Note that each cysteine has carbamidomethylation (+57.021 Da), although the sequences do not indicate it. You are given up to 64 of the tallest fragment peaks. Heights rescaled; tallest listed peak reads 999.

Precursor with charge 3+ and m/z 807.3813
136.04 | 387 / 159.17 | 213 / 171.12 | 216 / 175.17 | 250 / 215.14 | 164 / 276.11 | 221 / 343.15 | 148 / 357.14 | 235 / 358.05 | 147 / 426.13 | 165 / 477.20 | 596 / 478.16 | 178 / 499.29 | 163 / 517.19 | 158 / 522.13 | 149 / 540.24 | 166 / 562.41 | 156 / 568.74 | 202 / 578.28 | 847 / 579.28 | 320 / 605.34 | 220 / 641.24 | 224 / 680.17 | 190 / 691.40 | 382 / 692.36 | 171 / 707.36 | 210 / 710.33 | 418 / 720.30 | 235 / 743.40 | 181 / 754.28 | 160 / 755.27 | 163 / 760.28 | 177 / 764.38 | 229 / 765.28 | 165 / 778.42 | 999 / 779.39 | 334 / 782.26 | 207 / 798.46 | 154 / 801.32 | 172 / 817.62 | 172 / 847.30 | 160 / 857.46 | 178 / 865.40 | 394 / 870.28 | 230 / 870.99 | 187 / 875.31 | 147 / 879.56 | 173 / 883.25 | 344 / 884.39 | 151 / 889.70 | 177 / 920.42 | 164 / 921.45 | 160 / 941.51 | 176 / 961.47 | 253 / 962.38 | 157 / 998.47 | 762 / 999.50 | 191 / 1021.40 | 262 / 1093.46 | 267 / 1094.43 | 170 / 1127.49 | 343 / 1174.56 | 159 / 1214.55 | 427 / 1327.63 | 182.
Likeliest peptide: ELGSGM[Oxidation]EYPILSEGYSLTSNTR
Confidence in the match: 0.99
Modifications: oxidation on M6; Precursor mass error: +0.3 ppm; Protein: Ribonuclease, Rne/Rng family (Tery_0483, Q118Y5); Location: 507-528; Protein's organism: Trichodesmium erythraeum; Observed mass: 2419.122 Da; Order not fixed by the main ion series: E1-E7, P9-I10, S19-N20
Assigned peaks: {"y7": 778.42, "y5": 578.28, "y9": 998.47, "y4": 477.20, "y11": 1214.55, "b16²⁺": 865.40, "imm(Y)": 136.04, "y6": 691.40, "b8": 883.25, "y10": 1127.49, "y7 iso1": 779.39, "y5 iso1": 579.28, "b10": 1093.46, "y1": 175.17, "b7": 720.30, "y2": 276.11, "y9 iso1": 999.50, "y12": 1327.63, "y4 iso1": 478.16, "y7-H2O or y14-H2O²⁺": 760.28, "y8": 941.51, "prec-H2O³⁺": 801.32, "y6 iso1": 692.36, "b10 iso1": 1094.43, "b5-H2O": 426.13, "a2": 215.14, "b8 iso1": 884.39}

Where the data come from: The biological material was derived from Trichodesmium erythraeum IMS101. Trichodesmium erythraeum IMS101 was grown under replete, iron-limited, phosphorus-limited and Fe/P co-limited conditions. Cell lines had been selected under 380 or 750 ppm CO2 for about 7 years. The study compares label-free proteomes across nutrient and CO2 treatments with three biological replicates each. Sample conditions: strain: IMS101. Peptides were generated by digestion with trypsin. The instrument used was Orbitrap Fusion. MS2 resolution: low (0.5 m/z tolerance).